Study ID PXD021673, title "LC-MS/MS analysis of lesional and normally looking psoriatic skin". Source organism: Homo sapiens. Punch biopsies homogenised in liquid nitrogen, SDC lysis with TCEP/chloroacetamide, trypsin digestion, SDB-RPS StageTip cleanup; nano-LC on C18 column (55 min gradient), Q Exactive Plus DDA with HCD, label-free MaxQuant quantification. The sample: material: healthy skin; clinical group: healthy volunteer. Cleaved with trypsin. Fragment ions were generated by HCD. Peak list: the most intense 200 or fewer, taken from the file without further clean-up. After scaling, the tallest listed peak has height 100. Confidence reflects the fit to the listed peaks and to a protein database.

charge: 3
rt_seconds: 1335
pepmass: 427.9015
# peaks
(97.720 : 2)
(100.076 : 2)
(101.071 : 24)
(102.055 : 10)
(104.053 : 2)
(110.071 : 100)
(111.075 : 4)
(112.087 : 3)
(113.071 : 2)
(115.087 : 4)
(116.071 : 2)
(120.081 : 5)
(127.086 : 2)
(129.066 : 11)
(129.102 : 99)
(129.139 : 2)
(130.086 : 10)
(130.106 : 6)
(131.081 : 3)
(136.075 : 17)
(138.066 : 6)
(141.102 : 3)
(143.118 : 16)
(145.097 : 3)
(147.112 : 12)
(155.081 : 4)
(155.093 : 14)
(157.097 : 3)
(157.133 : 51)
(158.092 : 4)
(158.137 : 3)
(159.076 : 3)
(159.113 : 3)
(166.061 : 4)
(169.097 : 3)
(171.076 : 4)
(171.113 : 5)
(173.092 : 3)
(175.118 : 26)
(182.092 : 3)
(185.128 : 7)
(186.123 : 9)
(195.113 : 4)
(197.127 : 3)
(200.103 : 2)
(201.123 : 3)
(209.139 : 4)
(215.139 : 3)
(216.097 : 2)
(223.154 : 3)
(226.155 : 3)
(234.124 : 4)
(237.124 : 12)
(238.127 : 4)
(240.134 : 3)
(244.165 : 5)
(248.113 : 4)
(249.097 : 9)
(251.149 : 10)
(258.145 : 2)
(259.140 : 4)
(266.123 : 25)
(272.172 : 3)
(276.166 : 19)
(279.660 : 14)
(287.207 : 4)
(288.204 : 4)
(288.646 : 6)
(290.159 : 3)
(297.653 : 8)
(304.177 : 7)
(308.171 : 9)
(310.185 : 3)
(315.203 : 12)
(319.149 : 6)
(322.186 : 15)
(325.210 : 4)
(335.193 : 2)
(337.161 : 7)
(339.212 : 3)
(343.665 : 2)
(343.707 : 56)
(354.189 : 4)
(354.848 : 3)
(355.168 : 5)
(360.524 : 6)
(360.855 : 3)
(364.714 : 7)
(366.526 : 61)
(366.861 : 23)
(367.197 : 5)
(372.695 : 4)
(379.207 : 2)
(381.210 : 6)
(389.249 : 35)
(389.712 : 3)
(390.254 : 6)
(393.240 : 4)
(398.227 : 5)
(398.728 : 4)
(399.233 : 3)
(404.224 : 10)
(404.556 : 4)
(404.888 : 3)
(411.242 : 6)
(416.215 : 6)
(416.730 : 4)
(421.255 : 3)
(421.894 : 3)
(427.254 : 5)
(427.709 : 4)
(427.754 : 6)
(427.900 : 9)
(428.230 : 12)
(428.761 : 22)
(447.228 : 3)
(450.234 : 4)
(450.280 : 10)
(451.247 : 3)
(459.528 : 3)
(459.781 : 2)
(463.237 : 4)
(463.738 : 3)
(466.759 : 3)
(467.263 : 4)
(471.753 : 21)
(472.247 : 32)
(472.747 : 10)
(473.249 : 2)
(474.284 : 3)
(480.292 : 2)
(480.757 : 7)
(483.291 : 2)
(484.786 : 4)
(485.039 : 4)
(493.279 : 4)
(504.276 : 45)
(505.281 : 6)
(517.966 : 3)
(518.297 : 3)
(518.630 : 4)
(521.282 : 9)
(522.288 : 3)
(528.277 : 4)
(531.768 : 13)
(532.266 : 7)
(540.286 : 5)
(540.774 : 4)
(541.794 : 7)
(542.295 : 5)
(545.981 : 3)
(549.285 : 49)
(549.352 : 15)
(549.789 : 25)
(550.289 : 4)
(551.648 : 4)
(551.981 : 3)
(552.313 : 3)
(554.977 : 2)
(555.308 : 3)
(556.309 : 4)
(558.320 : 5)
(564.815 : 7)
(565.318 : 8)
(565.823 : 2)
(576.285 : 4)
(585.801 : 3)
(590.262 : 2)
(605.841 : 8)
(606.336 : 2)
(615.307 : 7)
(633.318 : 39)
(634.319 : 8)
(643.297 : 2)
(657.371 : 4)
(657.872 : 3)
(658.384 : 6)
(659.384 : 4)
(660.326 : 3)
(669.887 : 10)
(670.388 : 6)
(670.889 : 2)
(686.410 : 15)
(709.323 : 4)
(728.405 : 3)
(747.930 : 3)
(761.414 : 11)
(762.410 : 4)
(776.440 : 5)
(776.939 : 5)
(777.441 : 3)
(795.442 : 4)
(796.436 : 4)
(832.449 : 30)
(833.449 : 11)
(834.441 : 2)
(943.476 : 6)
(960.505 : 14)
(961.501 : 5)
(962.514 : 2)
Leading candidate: ALHQAKEDLTR [secure]
Calculated monoisotopic mass: 1280.6837 Da
Precursor error: -0.8 ppm
Explained intensity: 52%
Bonds covered: 10 of 10
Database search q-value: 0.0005
Organism: Homo sapiens
Specificity: one end was not made by the enzyme
Residues whose order the peaks leave open: none
Identified fragments: 101.071 imm. Q, 102.055 imm. E, 110.071 imm. H, 111.075 imm. H iso1, 112.087 imm. R-NH3, 157.133 a_2, 158.092 y_1-NH3, 158.137 a_2 iso1, 175.118 y_1, 185.128 b_2, 186.123 y_3-H2O^2+, 197.127 int(LT-H2O), 200.103 int(QA), 215.139 int(LT), 223.154 int(LH-CO), 238.127 int(HQ-CO), 240.134 int(KE-H2O), 251.149 int(LH), 258.145 int(KE), 259.140 y_2-NH3, 266.123 int(HQ), 276.166 y_2, 304.177 b_3-H2O, 322.186 b_3, 337.161 int(HQA), 366.526 y_9^3+, 366.861 y_9^3+ iso1, 367.197 y_9^3+ iso2, 372.695 y_6-NH3^2+, 379.207 int(LHQ), 381.210 y_6^2+, 389.249 y_3, 389.712 b_7^2+, 390.254 y_3 iso1, 404.224 y_10^3+, 404.556 y_10^3+ iso1, 404.888 y_10^3+ iso2, 416.730 y_7^2+, 421.894 parent-H2O^3+, 427.900 parent^3+, 447.228 b_8^2+, 471.753 y_8-H2O^2+, 472.247 y_8-NH3^2+, 472.747 y_8-NH3^2+ iso1, 473.249 y_8-NH3^2+ iso2, 480.757 y_8^2+, 504.276 y_4, 505.281 y_4 iso1, 521.282 b_5, 522.288 b_5 iso1, 540.286 y_9-H2O^2+, 540.774 y_9-NH3^2+, 549.285 y_9^2+, 549.789 y_9^2+ iso1, 550.289 y_9^2+ iso2, 615.307 y_5-H2O, 633.318 y_5, 634.319 y_5 iso1, 761.414 y_6, 832.449 y_7, 833.449 y_7 iso1, 943.476 y_8-NH3, 960.505 y_8, 961.501 y_8 iso1